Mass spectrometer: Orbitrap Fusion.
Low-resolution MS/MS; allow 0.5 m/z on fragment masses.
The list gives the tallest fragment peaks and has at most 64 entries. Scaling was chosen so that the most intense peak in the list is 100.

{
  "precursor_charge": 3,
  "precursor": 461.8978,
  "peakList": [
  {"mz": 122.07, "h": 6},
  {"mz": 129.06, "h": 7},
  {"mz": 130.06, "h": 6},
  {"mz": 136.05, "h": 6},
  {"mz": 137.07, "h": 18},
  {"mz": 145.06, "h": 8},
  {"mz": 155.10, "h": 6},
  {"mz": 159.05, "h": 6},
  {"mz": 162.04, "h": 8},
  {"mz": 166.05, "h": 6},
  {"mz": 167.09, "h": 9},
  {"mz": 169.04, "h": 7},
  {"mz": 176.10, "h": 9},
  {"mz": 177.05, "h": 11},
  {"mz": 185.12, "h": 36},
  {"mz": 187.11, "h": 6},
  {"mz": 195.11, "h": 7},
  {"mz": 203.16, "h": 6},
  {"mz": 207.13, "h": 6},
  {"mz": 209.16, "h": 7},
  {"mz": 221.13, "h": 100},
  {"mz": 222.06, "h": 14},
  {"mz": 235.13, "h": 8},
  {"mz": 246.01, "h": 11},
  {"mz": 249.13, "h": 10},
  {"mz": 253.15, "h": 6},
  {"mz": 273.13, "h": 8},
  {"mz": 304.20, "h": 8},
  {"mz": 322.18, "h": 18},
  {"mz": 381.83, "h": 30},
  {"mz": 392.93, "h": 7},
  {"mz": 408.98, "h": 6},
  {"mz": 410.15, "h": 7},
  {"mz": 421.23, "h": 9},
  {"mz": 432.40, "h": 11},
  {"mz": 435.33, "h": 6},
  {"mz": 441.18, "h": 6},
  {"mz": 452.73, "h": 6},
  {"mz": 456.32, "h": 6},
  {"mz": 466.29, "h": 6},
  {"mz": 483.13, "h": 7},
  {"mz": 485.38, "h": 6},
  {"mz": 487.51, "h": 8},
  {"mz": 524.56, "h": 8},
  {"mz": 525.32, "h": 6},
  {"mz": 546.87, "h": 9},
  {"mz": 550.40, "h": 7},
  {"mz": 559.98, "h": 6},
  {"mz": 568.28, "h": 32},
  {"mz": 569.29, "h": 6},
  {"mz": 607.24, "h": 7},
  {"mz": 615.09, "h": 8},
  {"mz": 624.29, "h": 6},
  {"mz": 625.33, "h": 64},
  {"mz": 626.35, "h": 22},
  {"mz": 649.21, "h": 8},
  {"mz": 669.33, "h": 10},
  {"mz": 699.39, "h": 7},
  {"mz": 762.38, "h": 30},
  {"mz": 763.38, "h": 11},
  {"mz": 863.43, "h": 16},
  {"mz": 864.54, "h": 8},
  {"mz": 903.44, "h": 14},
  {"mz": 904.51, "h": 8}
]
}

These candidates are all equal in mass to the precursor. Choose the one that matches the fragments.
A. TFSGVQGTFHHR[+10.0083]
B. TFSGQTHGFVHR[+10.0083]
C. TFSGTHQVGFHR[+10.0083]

Result: B, TFSGQTHGFVHR[+10.0083]. Matched b and y ions per candidate: 7 for A, 14 for B and 9 for C.

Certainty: 0.99
Peaks accounted for: 221.13: a2; 625.33: y5; 185.12: y1; 568.28: y4; 762.38: y6; 381.83: y6²⁺; 626.35: y5 M+1; 322.18: y2; 863.43: y7; 763.38: y6 M+1; 432.40: y7²⁺; 249.13: b2; 421.23: y3; 167.09: y1-H2O; 162.04: y2²⁺; 864.54: y7 M+1; 304.20: y2-H2O; 569.29: y4 M+1